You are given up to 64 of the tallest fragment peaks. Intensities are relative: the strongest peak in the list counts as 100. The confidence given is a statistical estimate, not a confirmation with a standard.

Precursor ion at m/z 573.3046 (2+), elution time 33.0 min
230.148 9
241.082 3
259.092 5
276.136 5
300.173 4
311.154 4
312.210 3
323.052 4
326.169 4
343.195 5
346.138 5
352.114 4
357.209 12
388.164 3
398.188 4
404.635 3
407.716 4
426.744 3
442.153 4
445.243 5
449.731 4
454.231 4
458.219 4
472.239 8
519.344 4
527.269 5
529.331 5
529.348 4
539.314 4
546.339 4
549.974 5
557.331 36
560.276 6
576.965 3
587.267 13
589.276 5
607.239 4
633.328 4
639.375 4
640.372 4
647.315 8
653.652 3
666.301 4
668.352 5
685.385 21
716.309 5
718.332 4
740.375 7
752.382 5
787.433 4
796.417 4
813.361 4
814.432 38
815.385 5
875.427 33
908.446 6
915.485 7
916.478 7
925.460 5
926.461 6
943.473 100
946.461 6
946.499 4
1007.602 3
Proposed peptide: KVESLQEEIA (confidence 95%)
Modifications: none; Chemical formula: C49H84N12O19; Error: -2.5 ppm; Matched intensity: 53%; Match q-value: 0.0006; From protein: Vimentin (VIM, P08670); Protein positions: 223-232; Neutral mass: 1144.595 Da; Peptide ends: one end was not made by the enzyme; Residues the ladder does not order: K1-E3, S4-L5, I9-A10
What each peak is:
ion	m/z
int EE-H2O	241.082
int EE	259.092
b6++	343.195
b3	357.209
b7++	407.716
int ESLQ	458.219
b8++	472.239
a5	529.331
b5-H2O	539.314
b5	557.331
y5	589.276
b6-NH3	668.352
b6	685.385
b7-H2O	796.417
b7	814.432
b8-H2O	925.460
b8-NH3	926.461
b8	943.473

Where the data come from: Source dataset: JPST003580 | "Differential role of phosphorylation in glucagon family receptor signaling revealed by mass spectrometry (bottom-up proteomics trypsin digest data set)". organism=Homo sapiens. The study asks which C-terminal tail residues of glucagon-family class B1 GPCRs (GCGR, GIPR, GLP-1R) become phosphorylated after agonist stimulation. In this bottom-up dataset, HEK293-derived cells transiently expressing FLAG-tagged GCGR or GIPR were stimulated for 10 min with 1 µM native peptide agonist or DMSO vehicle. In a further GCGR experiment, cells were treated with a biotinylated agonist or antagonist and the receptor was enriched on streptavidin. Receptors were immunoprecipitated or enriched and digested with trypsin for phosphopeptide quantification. The protease here was trypsin.